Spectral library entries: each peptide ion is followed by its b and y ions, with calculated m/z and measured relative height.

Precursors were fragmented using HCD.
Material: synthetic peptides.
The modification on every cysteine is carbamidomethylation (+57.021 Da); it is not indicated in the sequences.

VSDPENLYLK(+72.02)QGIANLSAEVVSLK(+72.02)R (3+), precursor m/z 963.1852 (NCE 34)
175.119 [67] y1,
187.108 [8] b2,
375.235 [18] y2,
488.319 [15] y3,
575.351 [43] y4,
674.420 [49] y5,
755.357 [25] b7,
773.488 [43] y6,
902.531 [49] y7,
918.420 [18] b8,
973.568 [51] y8,
1031.504 [11] b9,
1060.600 [100] y9,
1173.684 [26] y10,
1287.727 [33] y11,
1358.764 [53] y12,
1528.869 [15] y14

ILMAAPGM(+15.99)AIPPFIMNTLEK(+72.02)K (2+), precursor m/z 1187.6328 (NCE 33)
147.113 [2] y1,
227.175 [23] b2,
347.229 [14] y2,
358.216 [16] b3,
429.253 [10] b4,
476.271 [5] y3,
500.290 [5] b5,
690.403 [4] y5,
695.376 [4] y11++,
787.437 [3] y13++,
801.400 [7] b8,
804.446 [10] y6,
935.487 [5] y7,
1048.571 [5] y8,
1195.639 [9] y9,
1292.692 [6] y10,
1389.745 [100] y11,
1502.829 [5] y12,
1874.975 [13] y16

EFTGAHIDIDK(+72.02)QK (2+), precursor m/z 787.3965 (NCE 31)
147.113 [100] y1,
275.171 [36] y2,
277.118 [24] b2,
322.145 [11] b6++,
378.166 [26] b3,
436.201 [5] b8++,
466.258 [9] y7++,
475.287 [18] y3,
506.225 [2] b5,
534.788 [12] y8++,
570.306 [11] y9++,
590.314 [30] y4,
598.817 [5] y10++,
643.283 [15] b6,
649.341 [33] y11++,
703.398 [18] y5,
722.875 [19] y12++,
756.367 [19] b7,
818.425 [64] y6,
871.394 [19] b8,
931.509 [21] y7,
1068.568 [37] y8,
1099.505 [18] b10,
1139.605 [20] y9,
1196.627 [10] y10,
1297.675 [19] y11,
1299.622 [9] b11

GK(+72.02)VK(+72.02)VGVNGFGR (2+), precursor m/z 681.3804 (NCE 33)
175.119 [6] y1,
232.140 [6] y2,
258.145 [76] b2,
357.213 [33] b3,
379.209 [2] y3,
436.230 [10] y4,
503.277 [3] y9++,
550.273 [16] y5,
552.812 [1] y10++,
557.329 [15] b4,
649.342 [9] y6,
652.870 [1] y11++,
656.398 [3] b5,
706.363 [100] y7,
713.419 [1] b6,
805.432 [81] y8,
812.488 [1] b7,
1005.548 [77] y9,
1104.616 [55] y10

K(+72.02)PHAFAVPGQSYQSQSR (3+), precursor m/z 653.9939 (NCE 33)
149.592 [97] b2++,
175.119 [27] y1,
262.151 [10] y2,
298.176 [8] b2,
390.210 [6] y3,
477.242 [44] y4,
506.272 [11] b4,
569.268 [60] y10++,
605.300 [45] y5,
653.341 [32] b5,
654.321 [17] y12++,
724.378 [51] b6,
768.363 [42] y6,
823.446 [100] b7,
855.396 [72] y7,
893.431 [10] b16++,
983.454 [10] y8,
1040.476 [44] y9,
1137.528 [34] y10

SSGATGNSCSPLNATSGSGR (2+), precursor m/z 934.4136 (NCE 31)
175.071 [10] b2,
175.119 [14] y1,
232.093 [17] b3,
232.140 [16] y2,
303.130 [7] b4,
376.194 [31] y4,
404.178 [19] b5,
461.199 [3] b6,
463.226 [44] y5,
564.274 [46] y6,
575.242 [6] b7,
603.780 [2] y12++,
635.311 [41] y7,
662.274 [6] b8,
704.318 [3] y14++,
749.354 [44] y8,
783.352 [4] y16++,
822.305 [4] b9,
847.382 [3] y18++,
862.438 [14] y9,
909.337 [4] b10,
959.490 [100] y10,
1046.522 [47] y11,
1119.474 [1] b12,
1206.553 [30] y12,
1293.585 [33] y13,
1407.628 [16] y14,
1464.650 [23] y15,
1549.655 [1] b17,
1565.697 [12] y16

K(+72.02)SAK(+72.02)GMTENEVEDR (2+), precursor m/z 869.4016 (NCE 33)
175.119 [89] y1,
288.155 [19] b2,
290.146 [10] y2,
359.193 [35] b3,
419.188 [12] y3,
489.234 [50] b8++,
761.342 [12] y6,
991.433 [28] y8,
1122.473 [24] y9,
1179.495 [100] y10,
1379.611 [20] y11,
1450.648 [31] y12,
1537.680 [19] y13

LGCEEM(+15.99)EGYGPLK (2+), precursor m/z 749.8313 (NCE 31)
147.113 [63] y1,
171.113 [28] b2,
260.197 [26] y2,
357.250 [69] y3,
414.271 [78] y4,
460.186 [2] b4,
577.334 [27] y5,
584.763 [6] y10++,
634.356 [100] y6,
693.289 [24] y12++,
763.398 [34] y7,
910.434 [60] y8,
1039.476 [28] y9,
1142.413 [1] b10,
1168.519 [36] y10,
1328.550 [1] y11,
1385.571 [1] y12

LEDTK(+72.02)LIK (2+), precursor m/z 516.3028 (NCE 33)
147.113 [17] y1,
243.134 [28] b2,
260.197 [16] y2,
337.726 [1] y5++,
358.161 [4] b3,
373.281 [14] y3,
443.250 [1] b7++,
459.209 [1] b4,
573.397 [9] y4,
659.325 [11] b5,
674.445 [24] y5,
772.409 [3] b6,
789.472 [100] y6,
918.514 [66] y7

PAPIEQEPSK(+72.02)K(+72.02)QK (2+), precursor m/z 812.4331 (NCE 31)
147.113 [29] y1,
169.097 [37] b2,
266.150 [14] b3,
275.171 [12] y2,
379.234 [11] b4,
430.248 [4] y6++,
475.287 [23] y3,
494.769 [1] y7++,
508.277 [11] b5,
623.320 [6] y9++,
636.335 [6] b6,
675.404 [5] y4,
728.388 [90] y11++,
762.436 [5] y5,
763.907 [14] y12++,
765.378 [15] b7,
859.488 [100] y6,
862.430 [2] b8,
988.531 [27] y7,
1116.589 [16] y8,
1149.579 [1] b10,
1245.632 [29] y9,
1349.695 [2] b11,
1358.716 [8] y10,
1455.769 [13] y11,
1526.806 [4] y12

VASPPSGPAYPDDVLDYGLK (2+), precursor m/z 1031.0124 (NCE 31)
147.113 [6] y1,
171.113 [4] b2,
258.145 [4] b3,
260.197 [4] y2,
317.218 [7] y3,
355.198 [3] b4,
452.250 [1] b5,
480.282 [16] y4,
539.282 [2] b6,
595.309 [4] y5,
596.304 [9] b7,
708.393 [3] y6,
733.364 [1] y13++,
761.875 [2] y14++,
764.394 [4] b9,
805.391 [1] y15++,
807.461 [2] y7,
853.917 [5] y16++,
902.444 [100] y17++,
922.488 [2] y8,
927.457 [6] b10,
945.960 [7] y18++,
981.478 [1] y19++,
1024.510 [1] b11,
1037.515 [1] y9,
1134.568 [25] y10,
1254.564 [1] b13,
1297.631 [3] y11,
1353.632 [1] b14,
1368.668 [1] y12,
1465.721 [8] y13,
1466.716 [5] b15,
1522.742 [4] y14,
1609.774 [3] y15,
1706.827 [7] y16,
1890.912 [1] y18